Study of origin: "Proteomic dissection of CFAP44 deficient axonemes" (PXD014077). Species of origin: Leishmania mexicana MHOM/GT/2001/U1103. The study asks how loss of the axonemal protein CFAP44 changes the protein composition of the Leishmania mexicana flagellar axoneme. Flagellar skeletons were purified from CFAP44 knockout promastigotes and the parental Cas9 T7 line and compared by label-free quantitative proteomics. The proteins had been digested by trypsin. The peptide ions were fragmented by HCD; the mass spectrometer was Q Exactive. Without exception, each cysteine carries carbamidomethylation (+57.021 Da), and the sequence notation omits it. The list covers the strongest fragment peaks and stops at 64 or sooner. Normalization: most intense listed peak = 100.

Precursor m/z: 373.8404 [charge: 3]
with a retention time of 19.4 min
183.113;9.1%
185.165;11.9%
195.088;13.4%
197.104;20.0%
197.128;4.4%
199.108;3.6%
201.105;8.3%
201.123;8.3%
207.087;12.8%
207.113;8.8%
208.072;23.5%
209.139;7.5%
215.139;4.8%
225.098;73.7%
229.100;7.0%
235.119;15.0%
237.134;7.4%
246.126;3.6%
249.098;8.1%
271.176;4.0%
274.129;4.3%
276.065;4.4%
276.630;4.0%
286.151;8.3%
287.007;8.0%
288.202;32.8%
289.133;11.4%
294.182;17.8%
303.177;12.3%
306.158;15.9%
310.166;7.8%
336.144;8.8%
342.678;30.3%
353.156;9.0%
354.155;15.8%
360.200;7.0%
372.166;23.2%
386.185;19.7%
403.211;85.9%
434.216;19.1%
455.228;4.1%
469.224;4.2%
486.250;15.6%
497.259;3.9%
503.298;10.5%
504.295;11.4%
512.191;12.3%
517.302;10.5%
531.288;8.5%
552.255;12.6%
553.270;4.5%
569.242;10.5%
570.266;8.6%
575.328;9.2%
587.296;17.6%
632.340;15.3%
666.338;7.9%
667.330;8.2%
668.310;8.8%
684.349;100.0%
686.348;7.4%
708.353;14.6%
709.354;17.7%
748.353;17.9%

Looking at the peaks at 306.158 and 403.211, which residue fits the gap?
Between the peaks lies a gap of 97.053, matching proline (P), for which the residue mass is 97.053.

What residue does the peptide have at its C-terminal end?
Arginine, R.

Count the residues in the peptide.
9 amino acid residues.

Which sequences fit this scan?
FSHPTM(+15.99)PMR
Match probability: 99%

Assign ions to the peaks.
684.349 = y6-CH4SO | 403.211 = y3 | 372.166 = b3 | 386.185 = y3-NH3 | 748.353 = y6 | 587.296 = y5-CH4SO | 306.158 = y2 | 354.155 = b3-H2O | 486.250 = y4-CH4SO | 552.255 = b5-H2O | 289.133 = y2-NH3 | 207.113 = a2 | 570.266 = b5 | 469.224 = b4 | 276.630 = b5-H2O(2+)

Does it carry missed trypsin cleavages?
None present.

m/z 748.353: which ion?
The peak at m/z 748.353 is the ion y6, which here means the last 6 residues (PTMPMR), charge 1+.

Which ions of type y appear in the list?
y2, y3 and y6.